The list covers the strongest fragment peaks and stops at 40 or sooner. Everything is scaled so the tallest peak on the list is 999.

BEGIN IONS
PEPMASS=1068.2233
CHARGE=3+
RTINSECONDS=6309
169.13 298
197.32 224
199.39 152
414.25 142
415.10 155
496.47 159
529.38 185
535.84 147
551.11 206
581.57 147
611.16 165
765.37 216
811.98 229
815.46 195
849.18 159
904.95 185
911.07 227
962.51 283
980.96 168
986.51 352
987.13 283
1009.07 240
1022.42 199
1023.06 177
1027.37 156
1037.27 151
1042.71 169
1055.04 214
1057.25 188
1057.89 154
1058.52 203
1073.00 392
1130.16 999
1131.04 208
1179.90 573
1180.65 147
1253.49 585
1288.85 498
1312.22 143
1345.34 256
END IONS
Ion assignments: 815.46 [y8]; 551.11 [y10++]; 849.18 [y16++]; 986.51 [y19++]; 1022.42 [y20++]; 1073.00 [y21++]; 1130.16 [y22++]; 1179.90 [y23++]; 1253.49 [y24++]; 1288.85 [y25++]; 1345.34 [y26++]; 962.51 [y28+++]; 415.10 [b4]
Ranking:
* FGLPVLAFVDTAGAFPGIEAEERGQAEAIAR - 90%
PTMs: none; Molecular formula: C145H224N38O44; Matched intensity: 49%; Species: Methylorubrum extorquens

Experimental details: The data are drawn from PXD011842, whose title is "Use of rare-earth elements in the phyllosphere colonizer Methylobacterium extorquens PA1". Material from Methylorubrum extorquens PA1 was analysed. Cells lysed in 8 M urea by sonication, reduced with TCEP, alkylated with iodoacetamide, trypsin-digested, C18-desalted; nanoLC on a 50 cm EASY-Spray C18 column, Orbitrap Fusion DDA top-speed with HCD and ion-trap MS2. Sample details: strain: PA1; material: bacterial cells. Digestion protease: trypsin. The instrument was Orbitrap Fusion, and the fragmentation method was HCD. MS2 resolution: low (0.5 m/z tolerance).